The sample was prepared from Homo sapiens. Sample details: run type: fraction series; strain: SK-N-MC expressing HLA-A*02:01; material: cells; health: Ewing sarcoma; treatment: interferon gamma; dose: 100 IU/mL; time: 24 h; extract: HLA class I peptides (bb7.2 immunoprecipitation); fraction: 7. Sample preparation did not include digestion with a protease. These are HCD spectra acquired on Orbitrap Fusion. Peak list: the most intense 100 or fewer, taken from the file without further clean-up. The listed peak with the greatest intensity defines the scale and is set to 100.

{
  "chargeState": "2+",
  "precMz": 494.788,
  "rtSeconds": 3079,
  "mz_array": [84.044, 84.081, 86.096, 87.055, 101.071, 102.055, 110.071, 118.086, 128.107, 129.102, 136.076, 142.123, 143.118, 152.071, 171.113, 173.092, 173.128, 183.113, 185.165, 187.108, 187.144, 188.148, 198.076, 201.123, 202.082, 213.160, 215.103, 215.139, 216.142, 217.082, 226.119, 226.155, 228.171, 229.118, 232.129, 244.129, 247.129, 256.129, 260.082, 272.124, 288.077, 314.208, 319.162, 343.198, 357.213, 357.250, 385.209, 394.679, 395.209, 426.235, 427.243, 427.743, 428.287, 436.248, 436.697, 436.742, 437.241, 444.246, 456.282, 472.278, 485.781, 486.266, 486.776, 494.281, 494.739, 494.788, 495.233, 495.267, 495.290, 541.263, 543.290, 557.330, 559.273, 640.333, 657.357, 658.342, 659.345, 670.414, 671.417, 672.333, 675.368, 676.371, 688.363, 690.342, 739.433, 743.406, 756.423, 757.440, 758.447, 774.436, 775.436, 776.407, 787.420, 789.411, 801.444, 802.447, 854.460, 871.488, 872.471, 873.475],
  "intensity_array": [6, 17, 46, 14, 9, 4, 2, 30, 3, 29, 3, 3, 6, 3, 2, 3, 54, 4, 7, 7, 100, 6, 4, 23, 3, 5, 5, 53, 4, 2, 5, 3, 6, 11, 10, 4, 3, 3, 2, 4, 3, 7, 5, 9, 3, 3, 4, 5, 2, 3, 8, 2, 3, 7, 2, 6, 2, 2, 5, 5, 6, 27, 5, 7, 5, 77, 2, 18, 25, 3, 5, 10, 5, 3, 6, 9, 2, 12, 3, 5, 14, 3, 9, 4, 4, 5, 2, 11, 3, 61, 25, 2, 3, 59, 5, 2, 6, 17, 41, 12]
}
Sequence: TLVKDISNV
Confidence: very strong, 99%
Other possibilities: none found
PTMs: none
Molecular formula: C43H77N11O15
Calculated mass: 987.5601 Da
Matched intensity: 67%
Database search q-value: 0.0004
Source protein: Probable E3 ubiquitin-protein ligase HERC1 (HERC1, Q15751)
Protein positions: 555-563
Protein's organism: Homo sapiens
Stretches of unproven order: T1-L2, K4-D5
Fragment assignments: 84.081 (imm K-NH3), 86.096 (imm L/I), 87.055 (imm N), 118.086 (y1), 173.128 (internal-IS-CO), 183.113 (internal-IS-H2O), 185.165 (internal-LV-CO), 187.144 (a2), 188.148 (a2 M+1), 201.123 (internal-IS), 202.082 (internal-SN), 213.160 (internal-LV), 215.103 (y2-NH3), 215.139 (b2), 216.142 (b2 M+1), 228.171 (internal-VK), 229.118 (internal-DI), 232.129 (y2), 244.129 (internal-KD), 314.208 (b3), 319.162 (y3), 343.198 (internal-VKD), 357.213 (internal-KDI), 427.243 (b8-H2O++), 427.743 (b8-H2O++ M+1), 436.248 (b8++), 444.246 (internal-KDIS), 456.282 (internal-LVKD), 485.781 (parent-H2O++), 494.788 (parent++), 495.290 (parent++ M+1), 557.330 (b5), 657.357 (y6-H2O), 658.342 (y6-NH3), 659.345 (y6-NH3 M+1), 670.414 (b6), 671.417 (b6 M+1), 675.368 (y6), 676.371 (y6 M+1), 739.433 (b7-H2O), 756.423 (y7-H2O), 757.440 (b7), 758.447 (b7 M+1), 774.436 (y7), 775.436 (y7 M+1), 854.460 (b8-NH3), 871.488 (b8)